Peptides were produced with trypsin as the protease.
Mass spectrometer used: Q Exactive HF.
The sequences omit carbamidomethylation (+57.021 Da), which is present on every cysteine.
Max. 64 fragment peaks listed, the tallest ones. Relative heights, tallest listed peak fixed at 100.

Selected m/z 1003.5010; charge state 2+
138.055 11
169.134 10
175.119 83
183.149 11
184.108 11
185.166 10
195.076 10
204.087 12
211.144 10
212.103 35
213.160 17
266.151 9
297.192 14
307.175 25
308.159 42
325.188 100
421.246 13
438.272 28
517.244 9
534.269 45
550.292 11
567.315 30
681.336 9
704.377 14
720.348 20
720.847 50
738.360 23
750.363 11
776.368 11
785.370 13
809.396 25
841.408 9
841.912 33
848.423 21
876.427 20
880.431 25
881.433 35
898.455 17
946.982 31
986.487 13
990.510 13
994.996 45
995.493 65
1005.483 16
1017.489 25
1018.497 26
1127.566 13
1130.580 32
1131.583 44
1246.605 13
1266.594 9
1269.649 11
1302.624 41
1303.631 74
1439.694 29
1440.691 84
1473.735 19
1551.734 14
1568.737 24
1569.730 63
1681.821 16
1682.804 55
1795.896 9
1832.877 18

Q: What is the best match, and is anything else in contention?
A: NPILEHGDLHAAGFPFDR (prob. 99%)

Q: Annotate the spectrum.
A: 175.119 [y1], 183.149 [PI-CO internal], 184.108 [a2], 195.076 [b2-NH3], 211.144 [PI internal], 212.103 [b2], 297.192 [a3], 307.175 [b3-H2O], 308.159 [b3-NH3], 325.188 [b3], 421.246 [b4-NH3], 438.272 [b4], 517.244 [y4-NH3], 534.269 [y4], 550.292 [b5-NH3], 567.315 [b5], 681.336 [y5], 704.377 [b6], 720.348 [y13++], 738.360 [y6], 809.396 [y7], 841.408 [y15++], 848.423 [a8], 876.427 [b8], 880.431 [y8], 994.996 [precursor-NH3++], 995.493 [precursor-NH3++ 13C], 1017.489 [y9], 1018.497 [y9 13C], 1130.580 [y10], 1131.583 [y10 13C], 1302.624 [y12], 1439.694 [y13], 1568.737 [y14], 1681.821 [y15]

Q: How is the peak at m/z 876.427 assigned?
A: For m/z 876.427, the assignment is b8: the first 8 residues (NPILEHGD), charge 1+.

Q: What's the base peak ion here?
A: The annotation at m/z 325.188 is b3, which stands for the first 3 residues (NPI), charge 1+.

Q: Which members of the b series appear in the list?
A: b2, b3, b4, b5, b6 and b8.

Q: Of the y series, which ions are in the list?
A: y1, y4, y5, y6, y7, y8, y9, y10, y12, y13, y14 and y15.